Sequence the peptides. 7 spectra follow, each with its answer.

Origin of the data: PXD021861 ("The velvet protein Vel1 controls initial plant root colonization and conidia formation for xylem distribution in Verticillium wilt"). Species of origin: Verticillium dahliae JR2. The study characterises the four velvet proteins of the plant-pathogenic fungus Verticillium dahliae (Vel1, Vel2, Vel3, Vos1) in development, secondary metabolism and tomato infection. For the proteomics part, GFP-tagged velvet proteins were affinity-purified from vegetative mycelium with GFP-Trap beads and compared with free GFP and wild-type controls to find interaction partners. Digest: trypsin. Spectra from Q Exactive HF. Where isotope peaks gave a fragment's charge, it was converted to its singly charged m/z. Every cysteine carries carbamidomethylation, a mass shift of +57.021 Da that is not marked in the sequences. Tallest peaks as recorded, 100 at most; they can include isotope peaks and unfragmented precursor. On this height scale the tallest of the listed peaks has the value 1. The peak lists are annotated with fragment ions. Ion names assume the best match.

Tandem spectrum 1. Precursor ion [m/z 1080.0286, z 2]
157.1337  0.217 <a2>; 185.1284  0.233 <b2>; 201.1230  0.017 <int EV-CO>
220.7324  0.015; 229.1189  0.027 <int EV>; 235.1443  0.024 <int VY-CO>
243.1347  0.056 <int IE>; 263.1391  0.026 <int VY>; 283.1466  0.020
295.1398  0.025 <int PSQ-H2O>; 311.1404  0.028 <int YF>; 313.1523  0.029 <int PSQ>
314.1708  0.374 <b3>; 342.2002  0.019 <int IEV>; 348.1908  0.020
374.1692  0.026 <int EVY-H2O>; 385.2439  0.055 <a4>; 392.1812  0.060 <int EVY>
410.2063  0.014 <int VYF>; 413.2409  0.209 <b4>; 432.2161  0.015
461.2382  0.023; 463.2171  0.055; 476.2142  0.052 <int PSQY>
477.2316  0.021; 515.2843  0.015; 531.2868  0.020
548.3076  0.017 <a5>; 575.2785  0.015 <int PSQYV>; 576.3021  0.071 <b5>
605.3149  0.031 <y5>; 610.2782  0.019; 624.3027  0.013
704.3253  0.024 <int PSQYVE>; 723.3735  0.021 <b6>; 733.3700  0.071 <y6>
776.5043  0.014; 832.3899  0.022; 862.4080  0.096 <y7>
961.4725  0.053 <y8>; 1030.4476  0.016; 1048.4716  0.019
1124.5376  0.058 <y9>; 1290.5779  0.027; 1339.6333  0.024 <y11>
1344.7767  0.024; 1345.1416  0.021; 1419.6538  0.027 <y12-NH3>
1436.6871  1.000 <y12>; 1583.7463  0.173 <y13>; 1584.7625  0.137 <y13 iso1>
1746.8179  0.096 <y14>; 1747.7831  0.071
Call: AIEVYFPSQYVEQSELEK
Match confidence: 99%
Elemental formula: C99H147N21O33
Bond coverage: 11 of 17
Residues the ladder does not order: A1-I2, S8-Q9, S14-K18

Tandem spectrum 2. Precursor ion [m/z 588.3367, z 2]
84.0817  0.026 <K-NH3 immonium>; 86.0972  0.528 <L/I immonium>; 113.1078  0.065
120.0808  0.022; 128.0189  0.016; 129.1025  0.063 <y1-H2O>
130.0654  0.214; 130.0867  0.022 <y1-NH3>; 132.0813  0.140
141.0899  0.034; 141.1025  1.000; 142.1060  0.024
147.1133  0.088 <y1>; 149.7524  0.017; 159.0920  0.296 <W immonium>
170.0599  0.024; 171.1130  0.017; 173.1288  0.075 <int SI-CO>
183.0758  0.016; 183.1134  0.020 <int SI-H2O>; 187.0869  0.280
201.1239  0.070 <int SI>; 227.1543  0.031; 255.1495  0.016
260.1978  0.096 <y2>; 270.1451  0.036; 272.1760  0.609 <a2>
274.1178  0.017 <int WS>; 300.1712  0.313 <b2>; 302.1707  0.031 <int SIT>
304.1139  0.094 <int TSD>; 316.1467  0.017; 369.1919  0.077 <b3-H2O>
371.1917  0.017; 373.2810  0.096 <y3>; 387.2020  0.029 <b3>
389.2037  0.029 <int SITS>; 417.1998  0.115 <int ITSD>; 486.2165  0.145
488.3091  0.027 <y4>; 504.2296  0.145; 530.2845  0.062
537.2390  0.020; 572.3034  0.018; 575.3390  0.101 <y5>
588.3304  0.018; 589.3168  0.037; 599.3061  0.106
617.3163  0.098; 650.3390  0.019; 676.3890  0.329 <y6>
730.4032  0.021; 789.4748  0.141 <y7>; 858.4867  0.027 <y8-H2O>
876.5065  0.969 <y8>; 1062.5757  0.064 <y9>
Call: LWSITSDILK
Match confidence: 99%
Elemental formula: C55H90N12O16
Bond coverage: 9 of 9
Species: Verticillium dahliae
Residues the ladder does not order: none

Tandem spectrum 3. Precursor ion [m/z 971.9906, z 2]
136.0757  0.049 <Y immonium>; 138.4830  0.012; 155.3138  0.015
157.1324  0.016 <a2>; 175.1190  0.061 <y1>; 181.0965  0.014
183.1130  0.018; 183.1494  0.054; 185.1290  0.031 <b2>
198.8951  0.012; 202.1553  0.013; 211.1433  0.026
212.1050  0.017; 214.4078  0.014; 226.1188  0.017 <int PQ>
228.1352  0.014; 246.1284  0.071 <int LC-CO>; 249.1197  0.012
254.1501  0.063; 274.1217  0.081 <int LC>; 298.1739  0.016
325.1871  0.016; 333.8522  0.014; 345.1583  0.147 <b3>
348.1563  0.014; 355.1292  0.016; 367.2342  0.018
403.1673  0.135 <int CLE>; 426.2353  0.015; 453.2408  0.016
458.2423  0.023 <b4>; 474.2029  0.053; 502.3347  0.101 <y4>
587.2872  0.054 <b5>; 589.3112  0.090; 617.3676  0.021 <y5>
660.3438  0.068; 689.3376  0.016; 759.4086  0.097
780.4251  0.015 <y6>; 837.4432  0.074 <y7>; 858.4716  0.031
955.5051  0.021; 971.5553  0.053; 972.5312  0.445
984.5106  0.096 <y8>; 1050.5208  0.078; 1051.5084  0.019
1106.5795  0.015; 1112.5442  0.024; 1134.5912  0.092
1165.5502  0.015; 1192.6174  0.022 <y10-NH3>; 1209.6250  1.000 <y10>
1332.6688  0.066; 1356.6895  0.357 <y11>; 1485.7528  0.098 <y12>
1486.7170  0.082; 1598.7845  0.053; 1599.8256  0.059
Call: ALCLEFPQFGYDILTR
Match confidence: 99%
Elemental formula: C90H135N21O25S
Bond coverage: 11 of 15
Residues the ladder does not order: A1-L2, P7-Q8, I13-T15

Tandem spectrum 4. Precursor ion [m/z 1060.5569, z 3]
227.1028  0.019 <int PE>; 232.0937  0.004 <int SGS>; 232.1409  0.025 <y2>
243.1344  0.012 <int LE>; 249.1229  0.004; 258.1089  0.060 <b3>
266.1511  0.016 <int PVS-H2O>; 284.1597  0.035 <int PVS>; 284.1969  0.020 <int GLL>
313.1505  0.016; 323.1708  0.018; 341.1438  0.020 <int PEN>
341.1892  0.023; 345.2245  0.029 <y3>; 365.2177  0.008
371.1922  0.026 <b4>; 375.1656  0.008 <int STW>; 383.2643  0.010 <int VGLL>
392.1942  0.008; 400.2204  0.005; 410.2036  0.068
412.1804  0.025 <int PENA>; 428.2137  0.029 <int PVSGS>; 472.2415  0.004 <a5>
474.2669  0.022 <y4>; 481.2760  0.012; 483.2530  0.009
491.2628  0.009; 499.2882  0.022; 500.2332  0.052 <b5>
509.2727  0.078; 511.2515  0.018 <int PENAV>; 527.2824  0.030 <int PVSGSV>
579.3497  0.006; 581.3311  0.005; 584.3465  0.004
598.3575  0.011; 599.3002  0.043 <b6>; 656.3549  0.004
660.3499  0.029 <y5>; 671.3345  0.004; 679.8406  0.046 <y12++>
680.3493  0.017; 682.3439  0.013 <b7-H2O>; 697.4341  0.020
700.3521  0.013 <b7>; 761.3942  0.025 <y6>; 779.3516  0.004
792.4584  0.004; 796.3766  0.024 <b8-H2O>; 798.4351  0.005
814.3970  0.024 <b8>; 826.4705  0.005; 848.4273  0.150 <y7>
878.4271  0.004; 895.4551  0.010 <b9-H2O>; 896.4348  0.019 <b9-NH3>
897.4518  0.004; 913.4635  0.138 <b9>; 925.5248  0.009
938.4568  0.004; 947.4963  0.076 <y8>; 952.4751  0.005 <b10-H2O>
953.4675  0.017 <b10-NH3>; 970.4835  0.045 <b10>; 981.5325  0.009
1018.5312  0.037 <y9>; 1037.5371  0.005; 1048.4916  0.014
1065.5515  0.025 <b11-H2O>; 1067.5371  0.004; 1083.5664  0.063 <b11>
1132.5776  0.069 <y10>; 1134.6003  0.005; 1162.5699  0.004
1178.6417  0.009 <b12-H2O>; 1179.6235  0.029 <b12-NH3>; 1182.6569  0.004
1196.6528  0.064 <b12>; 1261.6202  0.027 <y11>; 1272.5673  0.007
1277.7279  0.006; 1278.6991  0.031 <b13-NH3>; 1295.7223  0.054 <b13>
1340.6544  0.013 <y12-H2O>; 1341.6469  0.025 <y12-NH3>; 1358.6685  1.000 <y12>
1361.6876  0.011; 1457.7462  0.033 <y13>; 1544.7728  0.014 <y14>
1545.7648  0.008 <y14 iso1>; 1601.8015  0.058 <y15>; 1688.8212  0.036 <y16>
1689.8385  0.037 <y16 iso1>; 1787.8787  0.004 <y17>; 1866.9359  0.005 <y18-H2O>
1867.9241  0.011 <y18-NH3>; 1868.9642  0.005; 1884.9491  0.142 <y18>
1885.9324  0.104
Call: DAALEVTNVGLLVPVSGSVPENAVSTWEIGR
Match confidence: 99%
Elemental formula: C140H227N37O47
Bond coverage: 27 of 30
Residues the ladder does not order: D1-A3, G30-R31

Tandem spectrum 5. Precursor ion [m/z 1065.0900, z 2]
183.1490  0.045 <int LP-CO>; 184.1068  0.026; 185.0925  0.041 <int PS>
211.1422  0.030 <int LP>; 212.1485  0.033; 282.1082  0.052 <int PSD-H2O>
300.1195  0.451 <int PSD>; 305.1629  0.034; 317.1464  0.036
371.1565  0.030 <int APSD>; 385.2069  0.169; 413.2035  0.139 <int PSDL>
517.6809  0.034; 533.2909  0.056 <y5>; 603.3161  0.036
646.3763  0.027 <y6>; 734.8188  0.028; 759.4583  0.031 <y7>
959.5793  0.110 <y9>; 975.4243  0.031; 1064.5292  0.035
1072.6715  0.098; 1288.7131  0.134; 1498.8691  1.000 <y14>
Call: FAPSDLPLSELSLLLSGEIK
Match confidence: 90%
Elemental formula: C98H161N21O31
Bond coverage: 5 of 19
Species: Verticillium dahliae
Residues the ladder does not order: F1-L6, P7-L11, S12-L13, S16-K20

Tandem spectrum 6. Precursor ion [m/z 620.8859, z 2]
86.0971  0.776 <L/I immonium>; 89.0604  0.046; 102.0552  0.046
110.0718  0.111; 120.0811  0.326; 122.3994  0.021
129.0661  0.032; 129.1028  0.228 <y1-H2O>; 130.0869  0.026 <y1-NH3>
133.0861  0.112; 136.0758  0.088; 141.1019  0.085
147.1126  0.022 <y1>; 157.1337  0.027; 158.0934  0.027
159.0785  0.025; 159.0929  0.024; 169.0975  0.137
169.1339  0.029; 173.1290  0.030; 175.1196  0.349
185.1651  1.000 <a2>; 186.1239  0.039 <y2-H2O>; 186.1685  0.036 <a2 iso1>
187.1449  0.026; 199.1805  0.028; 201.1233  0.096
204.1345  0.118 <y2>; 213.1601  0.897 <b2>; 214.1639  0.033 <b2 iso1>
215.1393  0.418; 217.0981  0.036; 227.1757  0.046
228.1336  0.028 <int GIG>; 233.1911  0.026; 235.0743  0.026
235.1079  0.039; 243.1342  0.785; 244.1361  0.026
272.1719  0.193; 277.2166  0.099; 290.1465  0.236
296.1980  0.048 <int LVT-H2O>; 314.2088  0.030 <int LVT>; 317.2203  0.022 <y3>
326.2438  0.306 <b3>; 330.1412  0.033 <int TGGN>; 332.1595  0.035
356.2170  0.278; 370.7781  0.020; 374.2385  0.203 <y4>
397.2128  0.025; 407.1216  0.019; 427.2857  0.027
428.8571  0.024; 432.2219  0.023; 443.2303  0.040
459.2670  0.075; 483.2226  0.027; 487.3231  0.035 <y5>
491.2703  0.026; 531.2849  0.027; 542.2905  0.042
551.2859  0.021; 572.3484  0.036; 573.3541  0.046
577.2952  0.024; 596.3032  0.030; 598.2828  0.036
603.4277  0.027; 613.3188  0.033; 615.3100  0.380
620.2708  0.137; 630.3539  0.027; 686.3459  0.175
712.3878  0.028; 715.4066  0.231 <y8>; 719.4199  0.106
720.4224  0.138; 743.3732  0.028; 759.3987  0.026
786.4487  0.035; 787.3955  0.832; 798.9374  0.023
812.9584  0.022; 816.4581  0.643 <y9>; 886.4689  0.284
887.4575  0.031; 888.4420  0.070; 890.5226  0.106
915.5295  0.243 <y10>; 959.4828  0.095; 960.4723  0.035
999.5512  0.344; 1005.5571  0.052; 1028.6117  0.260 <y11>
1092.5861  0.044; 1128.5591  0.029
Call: VILVTGGNIGIGK
Match confidence: 99%
Elemental formula: C56H101N15O16
Bond coverage: 9 of 12
Species: Verticillium dahliae
Residues the ladder does not order: V1-I2, G6-N8

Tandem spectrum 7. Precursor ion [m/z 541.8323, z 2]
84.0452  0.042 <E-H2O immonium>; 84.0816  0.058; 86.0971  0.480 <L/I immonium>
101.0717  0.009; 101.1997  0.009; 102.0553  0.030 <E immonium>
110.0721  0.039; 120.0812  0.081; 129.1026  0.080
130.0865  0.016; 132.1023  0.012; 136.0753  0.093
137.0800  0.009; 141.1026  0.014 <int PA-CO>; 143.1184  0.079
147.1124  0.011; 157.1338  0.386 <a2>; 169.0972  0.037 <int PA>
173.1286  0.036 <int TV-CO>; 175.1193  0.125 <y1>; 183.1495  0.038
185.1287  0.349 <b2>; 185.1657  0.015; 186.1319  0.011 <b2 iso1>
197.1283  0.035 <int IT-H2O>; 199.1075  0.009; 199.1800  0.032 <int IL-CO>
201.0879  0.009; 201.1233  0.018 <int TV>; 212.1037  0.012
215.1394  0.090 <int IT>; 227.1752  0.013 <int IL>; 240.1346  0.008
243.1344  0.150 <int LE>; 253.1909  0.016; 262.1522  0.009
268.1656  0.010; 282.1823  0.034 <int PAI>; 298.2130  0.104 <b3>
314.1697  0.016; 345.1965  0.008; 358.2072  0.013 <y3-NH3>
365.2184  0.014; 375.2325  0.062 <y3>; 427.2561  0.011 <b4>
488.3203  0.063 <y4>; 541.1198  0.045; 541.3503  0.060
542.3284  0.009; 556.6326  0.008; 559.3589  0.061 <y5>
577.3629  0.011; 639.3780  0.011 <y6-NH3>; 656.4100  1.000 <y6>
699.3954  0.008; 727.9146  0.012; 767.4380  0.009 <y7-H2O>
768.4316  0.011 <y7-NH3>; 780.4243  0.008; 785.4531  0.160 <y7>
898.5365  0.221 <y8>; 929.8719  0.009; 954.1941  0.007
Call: AILEPAITVR
Match confidence: 99%
Elemental formula: C49H87N13O14
Bond coverage: 7 of 9
Residues the ladder does not order: A1-I2, T8-V9